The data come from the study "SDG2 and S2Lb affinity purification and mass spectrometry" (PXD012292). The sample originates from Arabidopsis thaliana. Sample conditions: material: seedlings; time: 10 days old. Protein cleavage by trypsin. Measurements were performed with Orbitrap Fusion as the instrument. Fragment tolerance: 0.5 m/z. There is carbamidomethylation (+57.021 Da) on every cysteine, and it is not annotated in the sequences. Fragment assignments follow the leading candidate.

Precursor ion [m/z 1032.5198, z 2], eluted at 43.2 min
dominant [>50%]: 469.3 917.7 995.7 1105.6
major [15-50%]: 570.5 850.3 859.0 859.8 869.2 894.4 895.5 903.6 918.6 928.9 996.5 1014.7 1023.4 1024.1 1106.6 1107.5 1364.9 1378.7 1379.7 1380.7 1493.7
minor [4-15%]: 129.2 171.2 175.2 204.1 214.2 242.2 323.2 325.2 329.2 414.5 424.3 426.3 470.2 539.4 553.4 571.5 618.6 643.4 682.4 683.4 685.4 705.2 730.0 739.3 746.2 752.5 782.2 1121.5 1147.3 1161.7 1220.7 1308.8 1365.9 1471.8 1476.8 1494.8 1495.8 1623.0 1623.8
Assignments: 469.3 y4 | 570.5 y5 | 683.4 y6 | 1105.6 y9 | 1220.7 y10 | 1493.7 y13 | 171.2 b2 | 242.2 b3 | 129.2 y1-H2O | 325.2 b4-H2O | 424.3 b5-H2O | 739.3 b8-H2O | 214.2 a3 | 414.5 a5 | 1476.8 y13-NH3 or b14-H2O | 1023.4 prec-H2O^2+ | 470.2 y4 13C | 1106.6 y9 13C | 1494.8 y13 13C
Peptide: LGATVEEGSDYCVITPPKK (almost certain)
Chemical formula: C90H146N22O31S
Calculated monoisotopic mass: 2063.0245 Da
Explained intensity: 27%
Bond coverage: 8 of 18
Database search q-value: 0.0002
Measured neutral mass: 2063.025 Da
Order taken from the database: L1-G2, T4-E6, E7-S9, Y11-V13, P16-K19